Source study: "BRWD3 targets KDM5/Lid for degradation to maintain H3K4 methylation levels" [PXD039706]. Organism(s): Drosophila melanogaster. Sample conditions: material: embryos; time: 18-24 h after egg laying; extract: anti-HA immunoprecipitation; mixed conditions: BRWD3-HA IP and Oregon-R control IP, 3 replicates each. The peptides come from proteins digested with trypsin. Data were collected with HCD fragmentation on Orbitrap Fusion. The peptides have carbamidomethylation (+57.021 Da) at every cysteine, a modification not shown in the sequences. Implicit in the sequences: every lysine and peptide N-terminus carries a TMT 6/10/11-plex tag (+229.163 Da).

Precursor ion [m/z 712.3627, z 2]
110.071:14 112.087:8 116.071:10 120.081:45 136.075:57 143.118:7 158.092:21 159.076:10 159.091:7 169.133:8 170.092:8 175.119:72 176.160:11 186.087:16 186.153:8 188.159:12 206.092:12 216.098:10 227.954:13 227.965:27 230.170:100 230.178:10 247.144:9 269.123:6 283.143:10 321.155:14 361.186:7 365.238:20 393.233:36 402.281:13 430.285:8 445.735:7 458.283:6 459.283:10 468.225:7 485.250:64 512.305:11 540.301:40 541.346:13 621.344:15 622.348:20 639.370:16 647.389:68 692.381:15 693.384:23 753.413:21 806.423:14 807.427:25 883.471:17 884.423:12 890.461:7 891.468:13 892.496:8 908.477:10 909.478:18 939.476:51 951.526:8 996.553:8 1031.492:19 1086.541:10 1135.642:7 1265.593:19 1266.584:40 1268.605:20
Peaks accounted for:
175.119,y_1
485.250,y_3
884.423,y_7
1031.492,y_8
393.233,b_1
540.301,b_2
639.370,b_3
753.413,b_4
939.476,b_6
1086.541,b_7
158.092,y_1-17
321.155,y_2-17
468.225,y_3-17
807.427,b_5-17
365.238,a_1
512.305,a_2
186.087,int. NA
247.144,int. FV
361.186,int. FVN
112.087,imm(R-17)
120.081,imm(F)
136.075,imm(Y)
230.170,cleaved tag
Possible sequences:
  YFVNADFYR: very high
Mods: only the fixed ones
Molecular formula: C66[13C]4H95N14[15N]O17
Precursor error: -1.9 ppm
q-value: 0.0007
Neutral mass: 1422.711 Da